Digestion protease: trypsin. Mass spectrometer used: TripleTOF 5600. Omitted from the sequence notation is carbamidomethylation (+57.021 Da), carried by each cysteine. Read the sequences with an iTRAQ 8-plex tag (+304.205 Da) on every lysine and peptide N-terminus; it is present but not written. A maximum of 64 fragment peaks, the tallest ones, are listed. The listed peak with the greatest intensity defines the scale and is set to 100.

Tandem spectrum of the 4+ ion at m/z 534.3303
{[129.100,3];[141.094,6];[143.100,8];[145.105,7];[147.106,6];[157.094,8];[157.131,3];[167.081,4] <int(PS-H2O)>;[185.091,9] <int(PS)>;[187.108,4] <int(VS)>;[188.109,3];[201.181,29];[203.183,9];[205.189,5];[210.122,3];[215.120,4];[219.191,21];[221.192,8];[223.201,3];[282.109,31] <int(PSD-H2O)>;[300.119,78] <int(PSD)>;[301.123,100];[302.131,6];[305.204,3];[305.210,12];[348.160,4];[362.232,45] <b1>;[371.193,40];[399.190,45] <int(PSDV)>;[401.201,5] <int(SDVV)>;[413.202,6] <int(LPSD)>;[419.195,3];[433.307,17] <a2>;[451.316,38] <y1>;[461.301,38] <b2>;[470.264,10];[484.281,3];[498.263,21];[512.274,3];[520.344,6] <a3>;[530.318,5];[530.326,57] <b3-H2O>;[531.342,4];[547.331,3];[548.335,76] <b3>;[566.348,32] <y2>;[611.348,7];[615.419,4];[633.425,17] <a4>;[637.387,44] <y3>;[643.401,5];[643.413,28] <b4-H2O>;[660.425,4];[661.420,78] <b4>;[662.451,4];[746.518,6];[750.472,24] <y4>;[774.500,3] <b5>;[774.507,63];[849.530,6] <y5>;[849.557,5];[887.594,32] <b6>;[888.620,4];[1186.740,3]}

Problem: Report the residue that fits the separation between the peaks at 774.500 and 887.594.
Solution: The gap comes to 113.094. The residue that fits is leucine or isoleucine (L/I), residue mass 113.084.

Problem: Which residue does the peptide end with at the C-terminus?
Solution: The residue is lysine (K).

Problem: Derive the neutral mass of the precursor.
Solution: The calculation (m/z − 1.00728) × 4 returns 2133.292 Da.

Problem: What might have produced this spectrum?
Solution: GVSLLLPSDVVIADK - 0.99

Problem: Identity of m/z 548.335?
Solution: You are looking at b3 at m/z 548.335, which corresponds to the first 3 residues (GVS), charge 1+.

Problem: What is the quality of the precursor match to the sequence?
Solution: The error is +2.4 ppm, given a calculated m/z of 534.3290.

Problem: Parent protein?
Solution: Phosphoglycerate kinase (Ahy_B08g090730, A0A444Y0K3), residues 344 to 358 (other genes whose proteins hold it: 1).